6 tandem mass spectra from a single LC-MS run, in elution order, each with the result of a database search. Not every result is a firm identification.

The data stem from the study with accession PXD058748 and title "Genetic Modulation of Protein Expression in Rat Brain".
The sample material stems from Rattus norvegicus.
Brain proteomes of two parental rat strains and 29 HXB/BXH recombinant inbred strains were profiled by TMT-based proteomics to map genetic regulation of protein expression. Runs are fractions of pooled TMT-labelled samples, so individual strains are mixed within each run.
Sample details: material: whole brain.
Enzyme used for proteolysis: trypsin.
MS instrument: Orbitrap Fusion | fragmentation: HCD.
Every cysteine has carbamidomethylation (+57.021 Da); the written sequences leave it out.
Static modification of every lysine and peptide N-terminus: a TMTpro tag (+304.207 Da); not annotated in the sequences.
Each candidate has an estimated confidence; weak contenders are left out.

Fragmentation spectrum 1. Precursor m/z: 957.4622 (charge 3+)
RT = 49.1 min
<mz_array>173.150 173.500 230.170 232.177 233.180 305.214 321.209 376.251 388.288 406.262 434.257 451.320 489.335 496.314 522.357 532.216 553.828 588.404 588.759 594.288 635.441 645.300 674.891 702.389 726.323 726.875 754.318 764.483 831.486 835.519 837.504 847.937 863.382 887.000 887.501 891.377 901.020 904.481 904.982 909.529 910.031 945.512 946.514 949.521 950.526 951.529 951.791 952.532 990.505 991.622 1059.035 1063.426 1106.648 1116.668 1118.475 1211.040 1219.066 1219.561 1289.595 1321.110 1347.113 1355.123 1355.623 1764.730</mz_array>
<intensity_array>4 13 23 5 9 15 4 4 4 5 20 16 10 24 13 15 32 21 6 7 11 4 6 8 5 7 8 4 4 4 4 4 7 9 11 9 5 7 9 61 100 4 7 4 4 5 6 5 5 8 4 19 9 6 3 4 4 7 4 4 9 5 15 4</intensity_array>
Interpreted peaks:
553.828 → y7++
496.314 → y6++
434.257 → b1+
1063.426 → b6+
451.320 → y1+
532.216 → b6++
305.214 → tag ion
522.357 → y2+
635.441 → y3+
891.377 → b4+
1106.648 → y7+
904.982 → y13++ iso1
754.318 → b3+
991.622 → y6+
1219.561 → y18++ iso1
863.382 → a4+
726.875 → y10++
594.288 → b2+
904.481 → y13++
588.759 → b7++
951.791 → parent-NH3+++
406.262 → a1+
726.323 → a3+
990.505 → y15++
835.519 → y5+
764.483 → y4+
1219.066 → y18++
1289.595 → b8+
645.300 → b8++
1764.730 → b12+
1059.035 → y16++
847.937 → y12++
1118.475 → b16++
Best match: ECCHGDLLECADDRAELAK
Certainty: firm
Lower-ranked matches: n/a
Mods: only the fixed ones; Formula: C105[13C]14H194N30[15N]4O41S3; Matched intensity: 45%; Bonds covered: 15 of 18; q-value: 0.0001; Measured neutral mass: 2869.365 Da

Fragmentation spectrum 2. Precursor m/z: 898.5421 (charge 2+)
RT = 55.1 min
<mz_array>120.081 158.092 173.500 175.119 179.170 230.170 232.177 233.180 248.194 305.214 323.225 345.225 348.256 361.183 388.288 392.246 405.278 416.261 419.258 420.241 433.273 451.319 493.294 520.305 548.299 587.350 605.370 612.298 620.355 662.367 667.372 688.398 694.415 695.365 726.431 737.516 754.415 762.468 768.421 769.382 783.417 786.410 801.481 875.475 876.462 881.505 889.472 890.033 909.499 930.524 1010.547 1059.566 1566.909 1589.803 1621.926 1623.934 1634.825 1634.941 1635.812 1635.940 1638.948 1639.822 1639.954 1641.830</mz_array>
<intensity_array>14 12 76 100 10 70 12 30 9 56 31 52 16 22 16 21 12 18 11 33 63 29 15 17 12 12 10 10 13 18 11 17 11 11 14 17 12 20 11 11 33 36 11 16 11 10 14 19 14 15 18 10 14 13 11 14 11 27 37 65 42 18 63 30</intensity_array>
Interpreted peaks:
175.119 → y1+
305.214 → tag ion
345.225 → y3+
890.033 → parent-NH3++
737.516 → b1+
688.398 → y6+
930.524 → y8+
726.431 → b7++
158.092 → y1-NH3+
587.350 → y5+
801.481 → y7+
1059.566 → y9+
605.370 → b5++
Best match: KEELTLEGIR
Certainty: firm
Lower-ranked matches: n/a
Mods: only the fixed ones; Formula: C67[13C]14H140N16[15N]4O24; Matched intensity: 23%; Bonds covered: 7 of 9; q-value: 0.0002; Measured neutral mass: 1795.070 Da

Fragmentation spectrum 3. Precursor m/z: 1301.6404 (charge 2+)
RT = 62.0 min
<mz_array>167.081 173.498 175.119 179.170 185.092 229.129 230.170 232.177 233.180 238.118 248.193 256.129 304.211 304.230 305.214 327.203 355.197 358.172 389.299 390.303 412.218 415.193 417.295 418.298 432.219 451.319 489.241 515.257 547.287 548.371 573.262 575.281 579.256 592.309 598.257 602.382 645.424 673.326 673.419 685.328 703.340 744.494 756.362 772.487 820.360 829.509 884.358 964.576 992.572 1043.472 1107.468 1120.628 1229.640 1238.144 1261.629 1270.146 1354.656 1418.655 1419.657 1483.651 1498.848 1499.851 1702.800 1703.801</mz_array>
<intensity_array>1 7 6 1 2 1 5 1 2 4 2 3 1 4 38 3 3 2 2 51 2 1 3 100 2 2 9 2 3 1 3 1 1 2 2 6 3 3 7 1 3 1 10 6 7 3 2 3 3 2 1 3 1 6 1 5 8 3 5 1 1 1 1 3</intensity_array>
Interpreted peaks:
418.298 → b1+
390.303 → a1+
305.214 → tag ion
820.360 → y7-CH4SO+
673.419 → b4+
602.382 → b3+
175.119 → y1+
772.487 → b5+
1419.657 → y13-CH4SO+ iso1
238.118 → int. PSA-H2O
1120.628 → b8+
829.509 → b6+
256.129 → int. PSA
355.197 → int. PSAV
1418.655 → y13-CH4SO+
992.572 → b7+
964.576 → a7+
645.424 → a4+
673.326 → y6-CH4SO+
884.358 → y7+
432.219 → y3+
412.218 → int. PSAVG
515.257 → y4-CH4SO+
185.092 → int. PS
167.081 → int. PS-H2O
1107.468 → y10-CH4SO+
579.256 → y4+
744.494 → a5+
415.193 → y3-NH3+
575.281 → int. PSAVGY
Best match: IPSAVGYQPTLATDM(ox)GTM(ox)QER
Certainty: firm
Lower-ranked matches: n/a
Mods: oxidation on M15 and oxidation on M18; Formula: C104[13C]7H181N27[15N]2O38S2; Matched intensity: 73%; Bonds covered: 11 of 20; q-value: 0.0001; Measured neutral mass: 2601.266 Da

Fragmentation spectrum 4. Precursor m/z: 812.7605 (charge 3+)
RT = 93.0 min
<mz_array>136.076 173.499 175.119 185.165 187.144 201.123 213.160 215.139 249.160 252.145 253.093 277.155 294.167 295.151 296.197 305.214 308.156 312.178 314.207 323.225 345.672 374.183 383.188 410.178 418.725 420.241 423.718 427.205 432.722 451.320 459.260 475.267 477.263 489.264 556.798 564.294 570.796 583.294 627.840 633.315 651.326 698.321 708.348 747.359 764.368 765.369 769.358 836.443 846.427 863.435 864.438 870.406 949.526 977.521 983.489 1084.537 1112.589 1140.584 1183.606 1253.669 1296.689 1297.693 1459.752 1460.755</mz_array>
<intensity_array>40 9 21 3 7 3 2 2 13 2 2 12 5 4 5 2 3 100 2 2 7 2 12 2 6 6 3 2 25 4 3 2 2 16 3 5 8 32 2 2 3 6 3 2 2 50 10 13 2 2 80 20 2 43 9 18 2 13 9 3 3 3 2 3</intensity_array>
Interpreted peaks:
312.178 → y2+
864.438 → b7+
765.369 → b6+
977.521 → b8+
136.076 → immonium Y
583.294 → y5+
175.119 → y1+
870.406 → y8+
1084.537 → y10+
1140.584 → b9+
836.443 → a7+
249.160 → int. IY-CO
277.155 → int. IY
769.358 → y7+
1183.606 → y11+
983.489 → y9+
187.144 → int. TI-CO
420.241 → b1+
698.321 → y6+
294.167 → y2-H2O+
564.294 → b3+
296.197 → int. LVT-H2O
295.151 → y2-NH3+
708.348 → b5+
201.123 → int. VT
185.165 → int. VI-CO
1297.693 → y12+ iso1
651.326 → b4+
1253.669 → b10+
1296.689 → y12+
1460.755 → y13+ iso1
215.139 → int. TI
314.207 → int. LVT
305.214 → tag ion
633.315 → b4-H2O+
213.160 → int. VI
747.359 → b6-H2O+
427.205 → y3+
1459.752 → y13+
846.427 → b7-H2O+
477.263 → b2+
1112.589 → a9+
253.093 → int. DH
410.178 → y3-NH3+
949.526 → a8+
Best match: DGSSGGVIYLVTITADGVDHR
Certainty: firm
Lower-ranked matches: n/a
Mods: only the fixed ones; Formula: C99[13C]7H171N27[15N]2O36; Matched intensity: 84%; Bonds covered: 19 of 20; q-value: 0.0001; Measured neutral mass: 2435.260 Da

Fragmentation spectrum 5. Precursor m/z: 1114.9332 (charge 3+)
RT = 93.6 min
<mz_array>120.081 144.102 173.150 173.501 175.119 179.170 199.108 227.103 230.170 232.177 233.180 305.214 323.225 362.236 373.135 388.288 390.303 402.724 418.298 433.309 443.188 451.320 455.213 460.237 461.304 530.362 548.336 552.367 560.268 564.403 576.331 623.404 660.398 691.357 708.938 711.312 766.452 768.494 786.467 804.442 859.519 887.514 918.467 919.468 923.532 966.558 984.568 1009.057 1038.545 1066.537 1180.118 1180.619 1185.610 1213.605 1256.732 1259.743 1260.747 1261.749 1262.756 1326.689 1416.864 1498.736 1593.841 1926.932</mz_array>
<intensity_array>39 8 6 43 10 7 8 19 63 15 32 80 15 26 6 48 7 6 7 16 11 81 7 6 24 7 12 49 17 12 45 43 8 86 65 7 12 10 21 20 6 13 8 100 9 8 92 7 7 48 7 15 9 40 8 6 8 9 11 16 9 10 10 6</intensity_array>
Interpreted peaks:
919.468 → b6+
984.568 → y6+
691.357 → b4+
451.320 → y1+
305.214 → tag ion
708.938 → y7++
552.367 → y2+
1066.537 → b7+
576.331 → b3+
623.404 → y3+
1213.605 → b8+
120.081 → immonium F
362.236 → b1+
461.304 → b2+
786.467 → y4+
804.442 → b5+
1326.689 → b9+
433.309 → a2+
1180.619 → b16++ iso1
887.514 → y5+
766.452 → y8++
548.336 → a3+
1498.736 → b11+
1416.864 → y7+
1185.610 → a8+
966.558 → y6-H2O+
199.108 → int. PT
1009.057 → y13++
1038.545 → a7+
530.362 → int. KP
1180.118 → b16++
1926.932 → b15+
373.135 → int. GDEA
Best match: GVDDLDFFIGDEAIDKPTYATK
Certainty: firm
Lower-ranked matches: n/a
Mods: only the fixed ones; Formula: C134[13C]21H239N27[15N]6O47; Matched intensity: 70%; Bonds covered: 18 of 21; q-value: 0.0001; Measured neutral mass: 3341.778 Da

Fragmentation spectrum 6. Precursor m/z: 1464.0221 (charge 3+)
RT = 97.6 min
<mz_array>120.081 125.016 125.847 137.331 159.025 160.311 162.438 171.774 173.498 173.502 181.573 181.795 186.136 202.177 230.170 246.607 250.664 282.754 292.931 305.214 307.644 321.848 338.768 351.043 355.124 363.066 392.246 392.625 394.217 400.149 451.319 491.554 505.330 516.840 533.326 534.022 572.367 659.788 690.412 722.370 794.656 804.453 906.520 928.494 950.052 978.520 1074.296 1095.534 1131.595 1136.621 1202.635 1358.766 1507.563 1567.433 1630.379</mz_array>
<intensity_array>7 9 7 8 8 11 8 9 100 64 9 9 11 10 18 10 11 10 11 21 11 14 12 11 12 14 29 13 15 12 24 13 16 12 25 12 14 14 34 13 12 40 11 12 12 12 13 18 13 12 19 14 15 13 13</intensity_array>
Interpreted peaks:
804.453 → b5+
690.412 → b4+
392.246 → b1+
305.214 → tag ion
1202.635 → b9+
1095.534 → y9+
505.330 → b2+
722.370 → y6+
1131.595 → b8+
120.081 → immonium F
Best match: SLGQNPTEAELQDM(ox)INEVDADGNGTIDFPEFLTMMAR
Certainty: tentative
Lower-ranked matches: n/a
Measured neutral mass: 4389.044 Da